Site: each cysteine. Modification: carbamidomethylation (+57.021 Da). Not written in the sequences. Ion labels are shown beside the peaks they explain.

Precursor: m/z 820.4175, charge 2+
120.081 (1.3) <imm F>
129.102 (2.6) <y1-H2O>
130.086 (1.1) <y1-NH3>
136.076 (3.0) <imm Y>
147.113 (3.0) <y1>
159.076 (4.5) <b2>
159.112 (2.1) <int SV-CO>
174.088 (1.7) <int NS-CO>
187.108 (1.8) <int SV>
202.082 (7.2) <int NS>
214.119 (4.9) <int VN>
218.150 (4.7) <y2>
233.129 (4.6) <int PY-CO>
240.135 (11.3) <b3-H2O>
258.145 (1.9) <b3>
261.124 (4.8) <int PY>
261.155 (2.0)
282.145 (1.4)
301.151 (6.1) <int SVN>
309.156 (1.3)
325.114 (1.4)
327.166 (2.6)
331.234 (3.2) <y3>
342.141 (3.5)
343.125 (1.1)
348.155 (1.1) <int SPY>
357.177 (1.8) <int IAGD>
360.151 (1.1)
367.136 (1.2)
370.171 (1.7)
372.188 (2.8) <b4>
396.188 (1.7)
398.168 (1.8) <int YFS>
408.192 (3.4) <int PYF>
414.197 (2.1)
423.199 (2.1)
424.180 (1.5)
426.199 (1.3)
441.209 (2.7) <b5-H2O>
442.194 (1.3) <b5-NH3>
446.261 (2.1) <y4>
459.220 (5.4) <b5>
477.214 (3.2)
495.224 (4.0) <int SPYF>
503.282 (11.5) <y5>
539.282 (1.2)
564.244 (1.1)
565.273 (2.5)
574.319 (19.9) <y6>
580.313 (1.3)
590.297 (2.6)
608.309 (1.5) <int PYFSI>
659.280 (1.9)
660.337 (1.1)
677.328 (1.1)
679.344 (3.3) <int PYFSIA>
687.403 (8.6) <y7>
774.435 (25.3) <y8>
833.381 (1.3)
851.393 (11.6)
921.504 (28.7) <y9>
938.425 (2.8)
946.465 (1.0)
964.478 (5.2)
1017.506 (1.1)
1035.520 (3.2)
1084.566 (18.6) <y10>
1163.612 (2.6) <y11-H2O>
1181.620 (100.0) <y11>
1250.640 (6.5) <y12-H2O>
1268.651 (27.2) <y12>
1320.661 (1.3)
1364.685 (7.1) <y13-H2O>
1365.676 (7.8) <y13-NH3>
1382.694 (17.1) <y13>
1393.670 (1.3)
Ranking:
* ASVNSPYFSIAGDIAK [99%]
Modified residues: none | Intensity explained: 84% | Measured neutral mass: 1638.820 Da | Cleavage: one end was not made by the enzyme | Stretches of unproven order: A1-S2

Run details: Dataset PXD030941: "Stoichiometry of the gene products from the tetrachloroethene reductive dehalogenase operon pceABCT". Enzymatic digestion was performed using trypsin. MS/MS acquired on Orbitrap Exploris 480.